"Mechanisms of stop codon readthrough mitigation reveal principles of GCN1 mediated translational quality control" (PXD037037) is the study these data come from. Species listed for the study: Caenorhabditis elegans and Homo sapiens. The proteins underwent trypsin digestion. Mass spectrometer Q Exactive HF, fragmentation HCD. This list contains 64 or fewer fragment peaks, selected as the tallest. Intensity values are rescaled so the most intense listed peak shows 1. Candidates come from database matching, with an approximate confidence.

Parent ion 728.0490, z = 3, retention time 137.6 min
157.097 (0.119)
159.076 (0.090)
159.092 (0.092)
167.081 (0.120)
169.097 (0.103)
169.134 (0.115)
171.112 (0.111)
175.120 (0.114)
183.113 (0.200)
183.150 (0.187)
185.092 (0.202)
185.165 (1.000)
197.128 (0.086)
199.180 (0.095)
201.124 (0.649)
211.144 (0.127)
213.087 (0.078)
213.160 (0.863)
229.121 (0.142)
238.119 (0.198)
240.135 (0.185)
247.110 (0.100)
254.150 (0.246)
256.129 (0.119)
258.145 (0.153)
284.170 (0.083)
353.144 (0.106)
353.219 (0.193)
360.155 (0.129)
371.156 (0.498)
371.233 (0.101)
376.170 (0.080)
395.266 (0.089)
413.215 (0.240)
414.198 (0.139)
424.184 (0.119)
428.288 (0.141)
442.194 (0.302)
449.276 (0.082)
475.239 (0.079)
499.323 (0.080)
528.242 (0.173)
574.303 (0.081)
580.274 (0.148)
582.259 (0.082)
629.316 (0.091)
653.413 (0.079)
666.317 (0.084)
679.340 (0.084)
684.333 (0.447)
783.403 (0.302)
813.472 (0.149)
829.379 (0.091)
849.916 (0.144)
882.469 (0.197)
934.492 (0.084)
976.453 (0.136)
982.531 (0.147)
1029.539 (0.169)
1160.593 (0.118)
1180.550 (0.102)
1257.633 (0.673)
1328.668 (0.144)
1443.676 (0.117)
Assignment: VIISAPSADAPMFVVGVN(deam)HEK (prob. 0.98)
PTMs: deamidation on N18
Elemental formula: C98H156N24O30S
Precursor error: +5.1 ppm
Bond coverage: 10 of 20
Precursor neutral mass: 2181.125 Da
Order taken from the database: V1-I2, I3-A5, P6-D9, P11-M12, G16-V17, H19-K21
Assignments: a2 185.165, b2 213.160, y11 1257.633, internal IS 201.124, internal PSAD 371.156, y6 684.333, y7 783.403, internal PSADA 442.194, y3 413.215, internal PS 185.092, internal IS-H2O 183.113, internal SAP-H2O 238.119, y8 882.469, y4 528.242, y9 1029.539, y2-H2O 258.145, y12 1328.668, y16++ 849.916, internal PS-H2O 167.081, internal SAP 256.129, internal VG 157.097, internal AP 169.097, y11++ 629.316, internal SA 159.076, b4-H2O 395.266, y6-H2O 666.317, internal PMFVV 574.303, internal PMF 376.170, internal PMFV 475.239